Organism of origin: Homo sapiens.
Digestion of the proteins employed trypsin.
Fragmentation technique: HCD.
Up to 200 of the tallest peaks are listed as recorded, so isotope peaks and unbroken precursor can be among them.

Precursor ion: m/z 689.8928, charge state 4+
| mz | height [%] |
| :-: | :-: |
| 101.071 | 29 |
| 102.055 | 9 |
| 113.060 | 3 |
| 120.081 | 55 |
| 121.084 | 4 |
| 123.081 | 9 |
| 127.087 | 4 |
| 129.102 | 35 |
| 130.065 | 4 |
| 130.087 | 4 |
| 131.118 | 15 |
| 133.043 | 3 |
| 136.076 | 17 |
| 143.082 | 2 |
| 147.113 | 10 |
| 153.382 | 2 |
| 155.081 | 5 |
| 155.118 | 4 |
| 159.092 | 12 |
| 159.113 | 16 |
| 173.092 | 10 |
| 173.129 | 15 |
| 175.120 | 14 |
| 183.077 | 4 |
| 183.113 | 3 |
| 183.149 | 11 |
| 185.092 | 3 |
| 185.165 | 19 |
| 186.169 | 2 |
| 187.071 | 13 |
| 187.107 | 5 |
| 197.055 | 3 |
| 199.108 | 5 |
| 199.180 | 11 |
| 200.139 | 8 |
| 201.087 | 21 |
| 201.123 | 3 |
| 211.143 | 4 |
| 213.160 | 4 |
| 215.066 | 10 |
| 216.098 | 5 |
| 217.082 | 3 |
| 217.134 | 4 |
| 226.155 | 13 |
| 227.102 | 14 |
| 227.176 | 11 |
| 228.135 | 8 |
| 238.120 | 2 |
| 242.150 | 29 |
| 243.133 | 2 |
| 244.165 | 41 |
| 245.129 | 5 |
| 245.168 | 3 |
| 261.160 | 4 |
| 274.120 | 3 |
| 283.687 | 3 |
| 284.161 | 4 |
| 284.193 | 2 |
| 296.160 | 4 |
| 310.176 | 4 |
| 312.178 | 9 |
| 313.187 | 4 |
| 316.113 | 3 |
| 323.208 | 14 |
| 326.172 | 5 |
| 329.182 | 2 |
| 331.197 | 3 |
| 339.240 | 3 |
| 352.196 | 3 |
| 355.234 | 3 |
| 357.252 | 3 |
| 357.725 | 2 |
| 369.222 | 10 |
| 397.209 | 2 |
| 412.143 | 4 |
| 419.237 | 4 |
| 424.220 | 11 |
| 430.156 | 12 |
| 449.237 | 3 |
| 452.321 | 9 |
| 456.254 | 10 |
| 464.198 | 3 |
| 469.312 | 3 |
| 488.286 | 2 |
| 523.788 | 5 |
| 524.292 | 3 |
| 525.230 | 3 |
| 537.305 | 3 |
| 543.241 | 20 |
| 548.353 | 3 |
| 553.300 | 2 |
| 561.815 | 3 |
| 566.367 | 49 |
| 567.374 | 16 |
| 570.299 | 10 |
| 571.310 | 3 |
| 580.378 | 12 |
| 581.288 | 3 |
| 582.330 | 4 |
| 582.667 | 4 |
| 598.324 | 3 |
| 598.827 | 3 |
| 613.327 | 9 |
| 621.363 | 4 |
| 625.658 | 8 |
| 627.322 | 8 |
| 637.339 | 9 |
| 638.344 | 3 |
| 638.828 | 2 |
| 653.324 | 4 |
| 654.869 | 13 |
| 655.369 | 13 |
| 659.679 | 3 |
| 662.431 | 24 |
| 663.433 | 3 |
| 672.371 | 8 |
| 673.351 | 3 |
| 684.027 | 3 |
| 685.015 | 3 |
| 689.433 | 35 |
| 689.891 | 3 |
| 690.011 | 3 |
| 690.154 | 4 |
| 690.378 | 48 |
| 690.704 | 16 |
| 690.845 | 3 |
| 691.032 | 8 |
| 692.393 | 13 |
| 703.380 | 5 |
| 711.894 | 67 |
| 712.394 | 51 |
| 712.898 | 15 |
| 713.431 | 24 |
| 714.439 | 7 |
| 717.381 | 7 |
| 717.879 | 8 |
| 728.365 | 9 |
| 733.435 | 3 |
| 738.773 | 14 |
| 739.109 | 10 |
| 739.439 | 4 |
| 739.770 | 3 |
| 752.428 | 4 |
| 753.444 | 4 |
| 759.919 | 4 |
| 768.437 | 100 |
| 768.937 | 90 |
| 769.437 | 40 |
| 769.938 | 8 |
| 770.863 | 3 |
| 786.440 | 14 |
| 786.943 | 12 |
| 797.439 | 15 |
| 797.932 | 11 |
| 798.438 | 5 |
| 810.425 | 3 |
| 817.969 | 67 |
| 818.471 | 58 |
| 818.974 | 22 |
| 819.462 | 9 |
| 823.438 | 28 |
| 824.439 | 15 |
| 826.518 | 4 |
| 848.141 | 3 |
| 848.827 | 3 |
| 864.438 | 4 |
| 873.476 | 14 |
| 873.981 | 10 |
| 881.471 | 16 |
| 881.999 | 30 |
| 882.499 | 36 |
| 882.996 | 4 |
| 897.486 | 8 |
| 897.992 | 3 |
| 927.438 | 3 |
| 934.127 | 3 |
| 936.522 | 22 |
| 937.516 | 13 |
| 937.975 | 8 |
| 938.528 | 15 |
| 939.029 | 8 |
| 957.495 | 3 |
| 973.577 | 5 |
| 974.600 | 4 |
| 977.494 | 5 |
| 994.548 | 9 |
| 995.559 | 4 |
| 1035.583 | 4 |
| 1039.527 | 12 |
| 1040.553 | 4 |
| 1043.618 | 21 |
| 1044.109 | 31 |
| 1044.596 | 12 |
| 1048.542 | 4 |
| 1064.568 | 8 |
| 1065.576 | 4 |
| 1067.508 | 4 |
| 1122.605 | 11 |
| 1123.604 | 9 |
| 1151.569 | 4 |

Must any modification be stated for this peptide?
Yes, the peptide has acetylation on the N-terminus.

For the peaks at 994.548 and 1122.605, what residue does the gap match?
The gap amounts to 128.057; the matching residue is glutamine (Q) at residue mass 128.059.

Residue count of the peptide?
Number of residues: 25.

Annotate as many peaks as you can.
175.120 -> y1+, 369.222 -> y3+, 456.254 -> y4+, 570.299 -> y5+, 627.322 -> y6+, 728.365 -> y7+, 598.324 -> y11++, 654.869 -> y12++, 711.894 -> y13++, 768.437 -> y14++, 817.969 -> y15++, 881.999 -> y16++, 938.528 -> y17++, 1043.618 -> y19++, 738.773 -> y20+++, 215.066 -> b2+, 316.113 -> b3+, 430.156 -> b4+, 543.241 -> b5+, 881.471 -> b8+, 994.548 -> b9+, 1122.605 -> b10+, 561.815 -> b10++, 352.196 -> y3-NH3+, 703.380 -> y13-NH3++, 759.919 -> y14-NH3++, 873.476 -> y16-NH3++, 197.055 -> b2-H2O+, 412.143 -> b4-H2O+, 525.230 -> b5-H2O+, 653.324 -> b6-H2O+, 864.438 -> b8-NH3+, 553.300 -> b10-NH3++, 187.071 -> a2+, 689.891 -> prec++++, 329.182 -> TNI internal, 339.240 -> IKP internal, 355.234 -> ILQ internal, 452.321 -> IKPI internal, 101.071 -> imm Q, 598.827 -> y11++ isotope, 655.369 -> y12++ isotope, 712.394 -> y13++ isotope, 712.898 -> y13++ 2nd isotope, 739.109 -> y20+++ isotope, 739.439 -> y20+++ 2nd isotope, 739.770 -> y20+++ 3rd isotope, 768.937 -> y14++ isotope, 769.437 -> y14++ 2nd isotope, 769.938 -> y14++ 3rd isotope, 818.471 -> y15++ isotope, 818.974 -> y15++ 2nd isotope, 873.981 -> y16-NH3++ isotope, 882.499 -> y16++ isotope, 882.996 -> y16++ 2nd isotope, 939.029 -> y17++ isotope, 995.559 -> b9+ isotope, 1123.604 -> b10+ isotope

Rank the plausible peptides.
[Acetyl]-GDTNIKPILQVINIRPITTGNSPPR [high, 99%]

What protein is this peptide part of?
Replication protein A 70 kDa DNA-binding subunit (RPA1, P27694), residues 17 to 41.

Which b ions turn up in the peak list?
b2, b3, b4, b5, b8, b9 and b10.